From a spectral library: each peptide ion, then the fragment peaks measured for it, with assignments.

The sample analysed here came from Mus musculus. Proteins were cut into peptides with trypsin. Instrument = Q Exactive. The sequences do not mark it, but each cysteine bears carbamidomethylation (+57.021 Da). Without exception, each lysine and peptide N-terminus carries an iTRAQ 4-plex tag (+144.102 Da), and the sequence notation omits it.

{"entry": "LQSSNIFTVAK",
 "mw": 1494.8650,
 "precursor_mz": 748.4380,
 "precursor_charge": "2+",
 "mzs": [110.07,120.08,132.07,133.04,136.08,144.11,145.11,158.09,159.09,163.12,175.12,202.08,203.11,207.14,216.15,228.18,230.20,231.11,249.12,258.19,274.14,278.17,287.18,289.11,291.21,298.10,329.18,362.25,386.25,388.27,400.15,402.20,445.29,450.25,455.27,456.33,461.32,463.30,468.21,473.28,505.26,513.23,524.29,542.30,560.32,562.37,646.37,654.34,656.35,657.34,674.36,691.42,709.44,759.45,787.44,822.52,900.46,934.51,936.56,1017.55,1023.59,1110.62,1238.68,1351.77],
 "intensities": [296,210,56,49,319,85,704,59,48,99,218,90,135,116,61,83,214,52,54,323,54,133,58,59,1000,82,52,973,182,77,75,58,78,115,113,72,328,53,54,100,74,102,56,93,85,338,60,128,135,58,573,60,376,65,314,67,66,85,67,73,56,102,53,113],
 "assignment": ["","F immonium","","","","","tag ion","","","","","int. SN","","","","","a1","int. FT-H2O","int. FT","b1","","","","int. SSN","y1","","","y2","b2","","","int. SSNI","a3","","b3-H2O","","y3","","","b3","","","","b4-H2O","b4","y4","a5","","b5-H2O","","b5","y5-H2O","y5","a6","b6","y6","","b7","y7","b8-H2O","y8","y9","y10",""]}
Estimated confidence: 99%